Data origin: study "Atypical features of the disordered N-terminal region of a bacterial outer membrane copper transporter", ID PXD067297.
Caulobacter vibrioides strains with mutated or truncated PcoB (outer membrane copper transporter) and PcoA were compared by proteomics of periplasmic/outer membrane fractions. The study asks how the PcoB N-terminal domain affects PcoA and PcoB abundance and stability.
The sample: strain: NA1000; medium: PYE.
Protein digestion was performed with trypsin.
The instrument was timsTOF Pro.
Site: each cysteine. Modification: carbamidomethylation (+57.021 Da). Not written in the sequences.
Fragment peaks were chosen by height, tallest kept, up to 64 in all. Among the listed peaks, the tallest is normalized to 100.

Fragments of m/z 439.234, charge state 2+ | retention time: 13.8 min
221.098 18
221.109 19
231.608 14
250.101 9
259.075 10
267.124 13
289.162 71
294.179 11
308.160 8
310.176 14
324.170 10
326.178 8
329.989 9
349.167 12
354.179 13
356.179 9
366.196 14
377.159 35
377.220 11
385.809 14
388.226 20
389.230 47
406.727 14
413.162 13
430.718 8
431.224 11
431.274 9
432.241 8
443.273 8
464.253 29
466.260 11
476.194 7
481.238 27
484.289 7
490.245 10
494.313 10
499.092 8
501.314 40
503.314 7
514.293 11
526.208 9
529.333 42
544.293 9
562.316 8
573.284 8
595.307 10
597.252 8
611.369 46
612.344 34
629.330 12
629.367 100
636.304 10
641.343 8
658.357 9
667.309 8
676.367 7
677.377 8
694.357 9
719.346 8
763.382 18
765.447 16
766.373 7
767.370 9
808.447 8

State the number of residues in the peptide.
7 residues in total.

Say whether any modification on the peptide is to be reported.
Yes, list cyclisation to pyroglutamate on the N-terminus.

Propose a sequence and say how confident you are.
(-17.03)-QHQLVNR, probability 98%

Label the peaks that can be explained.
[(629.37, "y5"), (289.16, "y2"), (501.31, "y4"), (377.16, "b3"), (612.34, "y5-NH3"), (388.23, "y3"), (349.17, "a3"), (490.25, "b4"), (430.72, "precursor-NH3^2"), (484.29, "y4-NH3")]

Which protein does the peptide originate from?
BolA-related transcriptional regulator (CCNA_02589, A0A0H3CCI0), residues 50 to 56.